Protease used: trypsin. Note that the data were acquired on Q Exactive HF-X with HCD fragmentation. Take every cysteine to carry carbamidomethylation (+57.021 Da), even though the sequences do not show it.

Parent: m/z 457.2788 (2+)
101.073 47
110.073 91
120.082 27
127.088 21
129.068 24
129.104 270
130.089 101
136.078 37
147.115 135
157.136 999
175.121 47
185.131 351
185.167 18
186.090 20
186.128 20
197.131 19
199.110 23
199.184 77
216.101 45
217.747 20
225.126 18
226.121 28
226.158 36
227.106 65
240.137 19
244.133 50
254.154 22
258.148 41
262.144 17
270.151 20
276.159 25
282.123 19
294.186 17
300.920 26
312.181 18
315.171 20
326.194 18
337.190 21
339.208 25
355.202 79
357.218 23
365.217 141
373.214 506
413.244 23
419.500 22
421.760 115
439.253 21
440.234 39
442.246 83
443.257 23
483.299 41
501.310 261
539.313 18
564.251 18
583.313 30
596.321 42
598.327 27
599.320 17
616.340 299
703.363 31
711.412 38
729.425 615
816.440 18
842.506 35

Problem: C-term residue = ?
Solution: K, lysine.

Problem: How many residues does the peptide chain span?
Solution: The peptide is 8 residues long.

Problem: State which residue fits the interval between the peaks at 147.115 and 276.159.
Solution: Observed difference: 129.044. Matching residue: glutamate (E). Residue mass: 129.043.

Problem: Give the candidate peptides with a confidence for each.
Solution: ALLDKPEK
Confidence: 99%

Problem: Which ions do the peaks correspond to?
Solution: 129.10 is y1-H2O | 130.09 is y1-NH3 | 147.12 is y1 | 157.14 is a2 | 185.13 is b2 | 199.11 is internal PE-CO | 226.16 is internal KP | 227.11 is internal PE | 244.13 is internal DK | 258.15 is y2-H2O | 276.16 is y2 | 355.20 is y3-H2O | 357.22 is internal LDK | 365.22 is y6++ | 373.21 is y3 | 413.24 is b4 | 421.76 is y7++ | 483.30 is y4-H2O | 501.31 is y4 | 598.33 is y5-H2O | 616.34 is y5 | 711.41 is y6-H2O | 729.43 is y6 | 842.51 is y7

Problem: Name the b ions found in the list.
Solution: b2 and b4.

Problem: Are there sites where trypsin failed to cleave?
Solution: No, none.